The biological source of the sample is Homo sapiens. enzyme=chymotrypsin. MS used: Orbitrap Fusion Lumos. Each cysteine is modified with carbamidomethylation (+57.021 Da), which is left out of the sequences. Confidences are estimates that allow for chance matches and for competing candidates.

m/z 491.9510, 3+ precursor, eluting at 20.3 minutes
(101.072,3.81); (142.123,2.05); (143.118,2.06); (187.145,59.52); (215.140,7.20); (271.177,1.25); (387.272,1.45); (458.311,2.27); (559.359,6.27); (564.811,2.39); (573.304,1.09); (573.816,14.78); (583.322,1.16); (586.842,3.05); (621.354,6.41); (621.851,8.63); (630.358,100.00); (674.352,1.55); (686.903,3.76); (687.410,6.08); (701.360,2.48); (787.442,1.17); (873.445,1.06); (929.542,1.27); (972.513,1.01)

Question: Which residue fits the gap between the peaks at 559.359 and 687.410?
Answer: They sit 128.051 apart, and that matches glutamine (Q) (residue mass 128.059).

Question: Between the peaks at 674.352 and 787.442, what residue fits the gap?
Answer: A residue mass of 113.084, that of leucine or isoleucine (L/I), matches the observed gap of 113.090.

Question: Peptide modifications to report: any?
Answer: Nope.

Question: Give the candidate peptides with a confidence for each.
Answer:
1) TISSREIQTAVRL (98%)

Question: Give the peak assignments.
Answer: 101.072: Imm-Q | 187.145: a2 | 215.140: b2 | 271.177: y2-NH3 | 387.272: y3 | 458.311: y4 | 559.359: y5 | 586.842: y10++ | 621.354: y11-H2O++ | 621.851: y11-NH3++ | 630.358: y11++ | 674.352: b6 | 686.903: y12++ | 687.410: y6 | 787.442: b7 | 929.542: y8

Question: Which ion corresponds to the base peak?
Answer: m/z 630.358 = y11++; the last 11 residues (SSREIQTAVRL), charge 2+.

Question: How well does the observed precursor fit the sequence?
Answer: m/z (calc) = 491.9510; error = +0.1 ppm.